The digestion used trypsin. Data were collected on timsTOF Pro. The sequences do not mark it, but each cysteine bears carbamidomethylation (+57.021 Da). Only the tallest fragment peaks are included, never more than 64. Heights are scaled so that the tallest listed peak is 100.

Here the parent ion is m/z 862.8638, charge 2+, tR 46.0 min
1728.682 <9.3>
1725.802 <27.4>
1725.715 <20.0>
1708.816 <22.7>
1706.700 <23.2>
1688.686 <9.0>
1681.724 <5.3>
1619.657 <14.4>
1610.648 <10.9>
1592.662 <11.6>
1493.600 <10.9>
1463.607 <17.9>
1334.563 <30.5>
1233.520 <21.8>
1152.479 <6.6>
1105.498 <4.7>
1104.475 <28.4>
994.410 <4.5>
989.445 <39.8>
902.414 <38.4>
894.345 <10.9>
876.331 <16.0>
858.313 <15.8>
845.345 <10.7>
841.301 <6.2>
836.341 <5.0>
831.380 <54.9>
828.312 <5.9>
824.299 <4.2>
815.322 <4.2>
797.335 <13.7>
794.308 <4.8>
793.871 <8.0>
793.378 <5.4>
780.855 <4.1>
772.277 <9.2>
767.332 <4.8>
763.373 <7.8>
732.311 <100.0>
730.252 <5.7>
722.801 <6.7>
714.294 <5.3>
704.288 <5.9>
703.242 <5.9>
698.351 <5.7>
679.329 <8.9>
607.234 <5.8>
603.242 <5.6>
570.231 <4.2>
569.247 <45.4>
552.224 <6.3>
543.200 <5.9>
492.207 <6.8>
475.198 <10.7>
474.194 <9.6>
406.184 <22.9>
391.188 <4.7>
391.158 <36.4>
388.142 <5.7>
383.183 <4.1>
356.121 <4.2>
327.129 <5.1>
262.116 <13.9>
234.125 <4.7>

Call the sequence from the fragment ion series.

The precursor m/z of 862.8638 at charge 2+ translates to a neutral mass of 1723.713 Da.

The y ladder begins at 19.018 (water plus a proton) and is read from the C-terminus:
y(n) 406.184: +387.166 = an unread stretch
y(n) 569.247: +163.063 = Y
y(n) 732.311: +163.064 = Y
y(n) 831.380: +99.069 = V
y(n) 902.414: +71.034 = A
y(n) 989.445: +87.031 = S
y(n) 1104.475: +115.030 = D
y(n) 1233.520: +129.045 = E
y(n) 1334.563: +101.043 = T
y(n) 1463.607: +129.044 = E
Between the last y ion and the whole peptide (MH+): 261.11 = a gap (could be F + N, in either order)

b series | from N-terminus | start H+ (1.007):
b2 262.116: +261.109 = a gap (could be F + N, in either order)
b3 391.158: +129.042 = E
b4 492.207: +101.049 = T
b(n) 894.345: +402.138 = an unread stretch

That gives {261.109}ETEDSAVYY{387.166}; these steps do not settle the rest.

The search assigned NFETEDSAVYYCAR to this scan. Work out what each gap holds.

261.109: NF, 261.111 by calculation
387.166: C(cam)AR, 387.169 by calculation
The peptide's calculated mass is 1723.715 Da.

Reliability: 99%
Assignments:
ion	m/z
y5	732.311
y6	831.380
y4	569.247
y8	989.445
y7	902.414
b3	391.158
y11	1334.563
y9	1104.475
y3	406.184
y10	1233.520
y12	1463.607
b8-H2O	876.331
b2	262.116
y13-NH3²⁺	797.335
y13-H2O	1592.662
b8	894.345
b4-H2O	474.194
b4	492.207
y4-NH3	552.224
b5-H2O	603.242
a2	234.125